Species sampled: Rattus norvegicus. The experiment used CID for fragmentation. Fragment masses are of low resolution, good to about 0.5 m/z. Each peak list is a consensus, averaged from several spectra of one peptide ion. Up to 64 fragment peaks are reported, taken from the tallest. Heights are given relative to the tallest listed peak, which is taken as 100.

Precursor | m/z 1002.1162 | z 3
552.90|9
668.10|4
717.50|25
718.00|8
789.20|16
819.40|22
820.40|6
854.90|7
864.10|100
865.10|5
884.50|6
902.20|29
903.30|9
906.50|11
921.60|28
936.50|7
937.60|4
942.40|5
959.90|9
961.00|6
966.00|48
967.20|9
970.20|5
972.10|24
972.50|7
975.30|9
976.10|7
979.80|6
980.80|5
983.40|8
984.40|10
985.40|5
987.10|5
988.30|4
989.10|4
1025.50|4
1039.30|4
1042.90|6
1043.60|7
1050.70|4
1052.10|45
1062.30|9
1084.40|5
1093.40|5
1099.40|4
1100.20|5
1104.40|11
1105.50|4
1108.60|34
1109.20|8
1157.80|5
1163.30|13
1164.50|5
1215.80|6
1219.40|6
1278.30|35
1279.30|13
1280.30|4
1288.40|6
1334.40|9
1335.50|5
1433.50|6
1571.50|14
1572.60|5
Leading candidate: DLC[Carbamidomethyl]WDVLC[Carbamidomethyl]TDPPVVDDPTSPEFNANK
Confidence: very strong
Close rivals: n/a
Modifications: carbamidomethylation on C3 and carbamidomethylation on C8
Chemical formula: C130H194N32O46S2
Monoisotopic mass: 3003.3266 Da
Explained intensity: 66%
What each peak is:
552.90|9 (y10++)
668.10|4 (?)
717.50|25 (y13++)
718.00|8 (?)
789.20|16 (b6)
819.40|22 (y7)
820.40|6 (y7 isotope)
854.90|7 (?)
864.10|100 (y16++)
865.10|5 (?)
884.50|6 (?)
902.20|29 (b7)
903.30|9 (b7 isotope)
906.50|11 (?)
921.60|28 (y17++)
936.50|7 (?)
937.60|4 (?)
942.40|5 (?)
959.90|9 (?)
961.00|6 (?)
966.00|48 (?)
967.20|9 (?)
970.20|5 (?)
972.10|24 (y18++)
972.50|7 (?)
975.30|9 (?)
976.10|7 (?)
979.80|6 (?)
980.80|5 (?)
983.40|8 (?)
984.40|10 (?)
985.40|5 (?)
987.10|5 (?)
988.30|4 (?)
989.10|4 (?)
1025.50|4 (?)
1039.30|4 (?)
1042.90|6 (?)
1043.60|7 (?)
1050.70|4 (?)
1052.10|45 (y19++)
1062.30|9 (b8)
1084.40|5 (b19-H2O++)
1093.40|5 (b19++)
1099.40|4 (y20-H2O++)
1100.20|5 (?)
1104.40|11 (y10)
1105.50|4 (y10 isotope)
1108.60|34 (y20++)
1109.20|8 (?)
1157.80|5 (y21++)
1163.30|13 (b9)
1164.50|5 (b9 isotope)
1215.80|6 (?)
1219.40|6 (y11)
1278.30|35 (b10)
1279.30|13 (b10 isotope)
1280.30|4 (?)
1288.40|6 (?)
1334.40|9 (y12)
1335.50|5 (y12 isotope)
1433.50|6 (y13)
1571.50|14 (b13)
1572.60|5 (b13 isotope)